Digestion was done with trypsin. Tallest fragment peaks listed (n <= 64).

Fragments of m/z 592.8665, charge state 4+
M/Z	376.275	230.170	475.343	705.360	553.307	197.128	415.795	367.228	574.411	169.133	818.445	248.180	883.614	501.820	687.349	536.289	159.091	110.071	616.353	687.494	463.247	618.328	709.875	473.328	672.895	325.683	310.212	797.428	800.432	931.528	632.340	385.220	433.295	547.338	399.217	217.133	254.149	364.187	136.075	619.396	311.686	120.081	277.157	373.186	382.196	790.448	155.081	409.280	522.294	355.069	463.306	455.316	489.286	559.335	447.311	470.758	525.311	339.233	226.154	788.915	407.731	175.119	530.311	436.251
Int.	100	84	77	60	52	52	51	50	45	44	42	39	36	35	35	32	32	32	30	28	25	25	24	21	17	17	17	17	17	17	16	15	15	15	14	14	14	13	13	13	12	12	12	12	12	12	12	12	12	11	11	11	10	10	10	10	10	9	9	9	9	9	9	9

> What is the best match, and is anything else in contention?
(+229.16)-TSAESILTTGPVVPVIVVK(+229.16) (confidence 99%)

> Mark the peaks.
230.17: tag ion, 254.15: int(GPV), 310.21: int(PVI), 376.28: y_1, 409.28: int(VPVI), 475.34: y_2, 489.29: b_3, 574.41: y_3, 618.33: b_4, 687.35: b_5-H2O, 687.49: y_4, 705.36: b_5, 790.45: a_6, 800.43: b_6-H2O, 818.45: b_6, 883.61: y_6, 931.53: b_7

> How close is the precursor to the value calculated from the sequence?
Referenced to the computed m/z of 592.8671, the error is -1.1 ppm.

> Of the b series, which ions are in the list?
b3, b4, b5, b6 and b7.

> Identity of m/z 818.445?
For m/z 818.445, the assignment is b_6: the first 6 residues (TSAESI), charge 1+.